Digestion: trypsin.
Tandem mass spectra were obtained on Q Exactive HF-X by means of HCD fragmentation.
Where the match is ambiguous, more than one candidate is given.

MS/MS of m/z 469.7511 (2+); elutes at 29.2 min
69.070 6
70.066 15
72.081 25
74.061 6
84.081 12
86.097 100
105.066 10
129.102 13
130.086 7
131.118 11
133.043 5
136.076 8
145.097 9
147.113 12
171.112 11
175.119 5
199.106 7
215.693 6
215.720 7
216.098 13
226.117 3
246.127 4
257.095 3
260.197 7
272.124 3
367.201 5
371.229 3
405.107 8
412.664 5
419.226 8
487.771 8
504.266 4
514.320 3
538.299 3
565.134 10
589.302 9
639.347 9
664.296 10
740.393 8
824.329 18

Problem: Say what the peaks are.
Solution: imm P 70.066, imm V 72.081, a1 74.061, imm Y 136.076, a2 171.112, y1 175.119, b2 199.106, y7++ 419.226, y4 538.299, y5 639.347, y6 740.393

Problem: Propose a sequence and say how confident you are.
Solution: TPTTTVYR
Match confidence: secure

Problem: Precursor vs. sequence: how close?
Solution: A theoretical m/z of 469.7507 puts the error at +0.8 ppm.